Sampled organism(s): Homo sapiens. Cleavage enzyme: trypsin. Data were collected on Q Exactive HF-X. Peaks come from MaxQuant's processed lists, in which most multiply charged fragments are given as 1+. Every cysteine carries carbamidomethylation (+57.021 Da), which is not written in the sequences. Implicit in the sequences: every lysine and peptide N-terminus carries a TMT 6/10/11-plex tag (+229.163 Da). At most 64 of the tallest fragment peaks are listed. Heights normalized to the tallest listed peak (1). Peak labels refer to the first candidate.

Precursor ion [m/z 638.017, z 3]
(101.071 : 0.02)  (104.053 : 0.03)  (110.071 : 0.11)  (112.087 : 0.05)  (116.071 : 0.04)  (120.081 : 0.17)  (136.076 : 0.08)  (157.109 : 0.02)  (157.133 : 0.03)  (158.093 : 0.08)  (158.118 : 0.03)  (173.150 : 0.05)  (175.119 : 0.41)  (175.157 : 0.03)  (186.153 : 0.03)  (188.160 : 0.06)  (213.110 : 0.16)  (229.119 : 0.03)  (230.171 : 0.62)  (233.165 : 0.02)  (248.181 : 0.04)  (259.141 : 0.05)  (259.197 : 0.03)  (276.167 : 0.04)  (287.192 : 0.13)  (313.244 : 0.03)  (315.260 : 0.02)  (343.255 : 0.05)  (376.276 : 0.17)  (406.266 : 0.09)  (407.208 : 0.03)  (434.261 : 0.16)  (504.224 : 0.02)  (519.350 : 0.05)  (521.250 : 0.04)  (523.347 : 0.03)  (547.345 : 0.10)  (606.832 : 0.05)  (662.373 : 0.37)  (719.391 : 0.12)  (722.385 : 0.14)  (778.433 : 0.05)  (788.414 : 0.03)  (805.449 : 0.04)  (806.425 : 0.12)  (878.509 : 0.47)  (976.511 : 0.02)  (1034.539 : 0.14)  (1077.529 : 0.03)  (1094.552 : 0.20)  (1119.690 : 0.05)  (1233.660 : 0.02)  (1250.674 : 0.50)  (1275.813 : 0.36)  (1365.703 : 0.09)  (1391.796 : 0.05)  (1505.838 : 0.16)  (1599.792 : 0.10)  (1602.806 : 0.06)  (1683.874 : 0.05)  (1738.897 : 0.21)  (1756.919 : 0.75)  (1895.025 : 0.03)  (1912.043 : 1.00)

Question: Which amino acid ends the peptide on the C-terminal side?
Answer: R (arginine).

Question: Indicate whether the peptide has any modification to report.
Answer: No, there is none to report.

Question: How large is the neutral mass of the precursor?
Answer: Evaluating 3 × (m/z − 1.00728) gives 1911.029 Da.

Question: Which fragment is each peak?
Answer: parent at 1912.043; whole tag at 230.171; y9 at 1250.674; y5 at 878.509; y1 at 175.119; b4 at 662.373; immonium F at 120.081; b2 at 434.261; b10 at 1505.838; b8 at 1034.539; b1 at 287.192; b5 at 719.391; b6 at 806.425; b3 at 547.345; y10 at 1365.703; a2 at 406.266; y1-17 at 158.093; b9 at 1391.796; y2-17 at 259.141; immonium R-17 at 112.087; a3 at 519.350; a6 at 778.433; y4 at 521.250; y2 at 276.167; y3 at 407.208; b6-18 at 788.414; immonium M at 104.053; int. LD at 229.119; a1 at 259.197; y1-18 at 157.109; y4-17 at 504.224; y6-17 at 976.511

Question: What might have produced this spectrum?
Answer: GFLDGSLDKNMTR (almost certain)

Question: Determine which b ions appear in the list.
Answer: b1, b2, b3, b4, b5, b6, b8, b9 and b10.

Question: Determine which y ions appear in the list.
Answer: y1, y2, y3, y4, y5, y9 and y10.

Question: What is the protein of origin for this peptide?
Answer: Cytochrome P450 20A1 (CYP20A1, Q6UW02), residues 208 to 220.